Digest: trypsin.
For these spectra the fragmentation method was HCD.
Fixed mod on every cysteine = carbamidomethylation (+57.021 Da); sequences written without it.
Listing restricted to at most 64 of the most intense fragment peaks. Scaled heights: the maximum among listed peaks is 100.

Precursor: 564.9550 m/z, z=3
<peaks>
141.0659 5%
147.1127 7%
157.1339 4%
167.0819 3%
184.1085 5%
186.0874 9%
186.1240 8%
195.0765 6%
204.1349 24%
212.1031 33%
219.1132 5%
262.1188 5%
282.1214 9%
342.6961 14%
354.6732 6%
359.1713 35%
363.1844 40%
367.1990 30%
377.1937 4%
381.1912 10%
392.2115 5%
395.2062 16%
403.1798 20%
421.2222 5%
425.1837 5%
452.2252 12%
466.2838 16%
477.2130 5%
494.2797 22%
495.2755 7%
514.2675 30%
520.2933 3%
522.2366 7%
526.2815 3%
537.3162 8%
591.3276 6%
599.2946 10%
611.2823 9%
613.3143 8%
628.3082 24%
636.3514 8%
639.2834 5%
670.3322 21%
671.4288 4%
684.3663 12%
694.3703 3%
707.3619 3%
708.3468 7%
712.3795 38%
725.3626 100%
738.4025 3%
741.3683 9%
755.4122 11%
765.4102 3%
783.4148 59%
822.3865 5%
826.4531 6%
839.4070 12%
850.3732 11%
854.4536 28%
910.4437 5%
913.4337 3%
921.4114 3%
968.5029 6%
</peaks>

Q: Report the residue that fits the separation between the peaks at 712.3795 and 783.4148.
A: The spacing of 71.0353 matches alanine (A), whose residue mass is 71.0371.

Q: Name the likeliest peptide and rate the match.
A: LGSHVAFAANPNFYGK (prob. 0.99)

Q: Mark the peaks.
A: y1 = 147.11 | y2 = 204.13 | y3 = 367.20 | y4 = 514.27 | y5 = 628.31 | y6 = 725.36 | y6++ = 363.18 | y7 = 839.41 | y8 = 910.44 | b4 = 395.21 | b7 = 712.38 | b8 = 783.41 | b8++ = 392.21 | b9 = 854.45 | b10 = 968.50 | y2-H2O = 186.12 | y5-NH3 = 611.28 | y6-NH3++ = 354.67 | y7-NH3 = 822.39 | b4-H2O = 377.19 | b7-H2O = 694.37 | b8-H2O = 765.41 | a9 = 826.45 | internal NP-CO = 184.11 | internal AN = 186.09 | internal NP = 212.10 | internal AF = 219.11 | internal NF = 262.12 | internal GSH = 282.12 | internal PNF = 359.17 | internal GSHV = 381.19 | internal NFY = 425.18 | internal PNFY = 522.24

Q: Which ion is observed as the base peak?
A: m/z 725.3626 is identified as y6, representing the last 6 residues (PNFYGK), charge 1+.